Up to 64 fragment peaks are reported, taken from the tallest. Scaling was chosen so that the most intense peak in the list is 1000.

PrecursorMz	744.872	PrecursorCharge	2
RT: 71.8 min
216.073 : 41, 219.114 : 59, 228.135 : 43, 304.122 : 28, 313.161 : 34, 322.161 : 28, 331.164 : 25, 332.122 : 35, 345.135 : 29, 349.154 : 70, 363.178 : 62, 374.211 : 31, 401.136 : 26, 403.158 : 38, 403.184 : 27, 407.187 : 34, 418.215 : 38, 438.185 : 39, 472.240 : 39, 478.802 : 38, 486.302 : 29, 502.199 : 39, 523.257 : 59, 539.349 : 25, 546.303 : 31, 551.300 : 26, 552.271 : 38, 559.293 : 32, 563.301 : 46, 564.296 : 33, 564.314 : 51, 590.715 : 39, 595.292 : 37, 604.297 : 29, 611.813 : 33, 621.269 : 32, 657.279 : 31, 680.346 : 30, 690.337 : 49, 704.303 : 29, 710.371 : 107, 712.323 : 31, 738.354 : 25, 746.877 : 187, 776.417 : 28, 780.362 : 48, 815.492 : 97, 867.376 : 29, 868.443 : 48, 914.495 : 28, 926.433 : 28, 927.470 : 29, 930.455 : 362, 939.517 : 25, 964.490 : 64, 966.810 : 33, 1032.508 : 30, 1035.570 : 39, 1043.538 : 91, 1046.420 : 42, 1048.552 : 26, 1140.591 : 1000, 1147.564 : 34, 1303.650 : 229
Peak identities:
y10	1140.591
y8	930.455
y11	1303.650
y6	710.371
y9	1043.538
b3	349.154
y5	563.301
b3-NH3	332.122
b5	559.293
b8	926.433
Possible peptides:
* ANYPLGYFSLSEK (prob. 0.99)
Calculated mass: 1487.7296 Da | Intensity explained: 48% | Protein match: DUF4249 domain-containing protein (SAMN05444388_10681, A0A1M5PXD9) | Neutral mass: 1487.729 Da | Order taken from the database: A1-N2, G6-Y7, S9-K13

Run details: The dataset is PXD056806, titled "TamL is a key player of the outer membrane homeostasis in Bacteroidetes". This one is from Flavobacterium johnsoniae. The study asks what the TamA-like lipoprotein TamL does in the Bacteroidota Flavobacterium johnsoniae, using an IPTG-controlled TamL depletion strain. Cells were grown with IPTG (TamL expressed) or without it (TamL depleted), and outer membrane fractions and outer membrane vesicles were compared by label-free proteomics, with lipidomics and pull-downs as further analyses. Sample details: medium: CYE medium. Protein digestion was performed with trypsin. Acquired on timsTOF Pro.